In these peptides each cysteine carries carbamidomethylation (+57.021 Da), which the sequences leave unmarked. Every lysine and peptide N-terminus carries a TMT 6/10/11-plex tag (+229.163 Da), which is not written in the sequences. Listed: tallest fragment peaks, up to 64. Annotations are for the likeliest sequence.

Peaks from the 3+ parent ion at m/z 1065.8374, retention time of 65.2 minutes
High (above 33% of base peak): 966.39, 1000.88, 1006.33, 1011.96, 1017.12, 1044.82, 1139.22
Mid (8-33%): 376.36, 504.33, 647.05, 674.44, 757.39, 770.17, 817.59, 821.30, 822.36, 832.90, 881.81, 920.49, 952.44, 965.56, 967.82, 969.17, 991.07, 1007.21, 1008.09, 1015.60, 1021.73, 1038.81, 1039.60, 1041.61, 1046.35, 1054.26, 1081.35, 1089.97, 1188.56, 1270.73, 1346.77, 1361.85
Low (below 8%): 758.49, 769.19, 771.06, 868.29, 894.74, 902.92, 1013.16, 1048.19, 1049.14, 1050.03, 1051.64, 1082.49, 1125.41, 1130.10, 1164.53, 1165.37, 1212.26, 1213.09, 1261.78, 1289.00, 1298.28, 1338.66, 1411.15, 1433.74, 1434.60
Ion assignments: y1 = 376.36 | y2 = 504.33 | y4 = 674.44 | y5 = 821.30 | y6 = 920.49 | y11 = 1433.74 | y15²⁺ = 967.82 | b5 = 868.29 | b7 = 1125.41 | b11²⁺ = 817.59 | b12²⁺ = 881.81 | b19²⁺ = 1261.78 | b21²⁺ = 1346.77 | y7-H2O = 1015.60 | b9-H3PO4²⁺ = 647.05 | b12-H3PO4²⁺ = 832.90 | b15-H3PO4²⁺ = 969.17 | b17-H3PO4²⁺ = 1089.97 | b18-H3PO4²⁺ = 1139.22 | y5 iso1 = 822.36 | y11 iso1 = 1434.60
Ranking:
- LNES[+79.9663]DEQHQENEGTNQLVM[+15.9949]GIQK, probability 99%
Elemental formula: C123[13C]8H214N35[15N]2O51PS
Mass error: -1.7 ppm
Explained intensity: 29%
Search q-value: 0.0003
Order not fixed by the main ion series: L1-D5, E6-Q7, Q9-N11, G13-L17, G20-I21

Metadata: The biological source of the sample is Homo sapiens. Sample details: strain: HEK293T; material: cells; extract: phosphopeptide enrichment (Fe-NTA); fraction: 5. Proteolysis was carried out with trypsin. Acquisition: CID on Orbitrap Fusion Lumos. MS2 resolution: low (0.5 m/z tolerance).